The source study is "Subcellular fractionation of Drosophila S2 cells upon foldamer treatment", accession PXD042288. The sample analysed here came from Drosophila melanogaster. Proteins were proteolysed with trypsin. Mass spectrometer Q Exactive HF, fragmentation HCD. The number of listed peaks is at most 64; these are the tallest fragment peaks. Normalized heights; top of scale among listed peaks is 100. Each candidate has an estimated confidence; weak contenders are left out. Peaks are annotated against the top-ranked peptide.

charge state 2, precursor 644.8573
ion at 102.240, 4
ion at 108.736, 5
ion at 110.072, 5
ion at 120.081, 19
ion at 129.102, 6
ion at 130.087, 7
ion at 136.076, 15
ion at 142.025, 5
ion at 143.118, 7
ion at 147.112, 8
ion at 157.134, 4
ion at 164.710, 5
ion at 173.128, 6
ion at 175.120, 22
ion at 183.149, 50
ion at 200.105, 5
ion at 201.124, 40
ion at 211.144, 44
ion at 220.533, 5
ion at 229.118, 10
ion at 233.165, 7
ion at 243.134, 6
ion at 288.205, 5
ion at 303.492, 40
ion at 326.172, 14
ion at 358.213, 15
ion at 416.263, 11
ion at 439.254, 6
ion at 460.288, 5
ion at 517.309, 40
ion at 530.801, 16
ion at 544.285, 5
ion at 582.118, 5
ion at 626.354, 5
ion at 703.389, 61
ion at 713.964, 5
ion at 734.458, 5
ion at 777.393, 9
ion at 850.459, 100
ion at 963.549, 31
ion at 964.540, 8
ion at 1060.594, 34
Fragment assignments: 175.120 (y(1)), 460.288 (y(4)), 517.309 (y(5)), 703.389 (y(6)), 850.459 (y(7)), 963.549 (y(8)), 1060.594 (y(9)), 530.801 (y(9)(2+)), 229.118 (b(2)), 326.172 (b(3)), 439.254 (b(4)), 201.124 (a(2)), 183.149 (internal-LP-CO), 211.144 (internal-LP), 358.213 (internal-PLF), 120.081 (immonium F)
Interpretation: DLPLFWGSVVR
How sure: firm, 99%
Formula: C62H93N15O15
Precursor error: +1.9 ppm
Matched intensity: 72%
Bonds covered: 7 of 10
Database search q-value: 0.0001
Protein match: Serpin 4 (Spn42Da, Q7K8Y5)
Organism: Drosophila melanogaster
Observed mass: 1287.700 Da
Residues the ladder does not order: D1-L2, S8-V10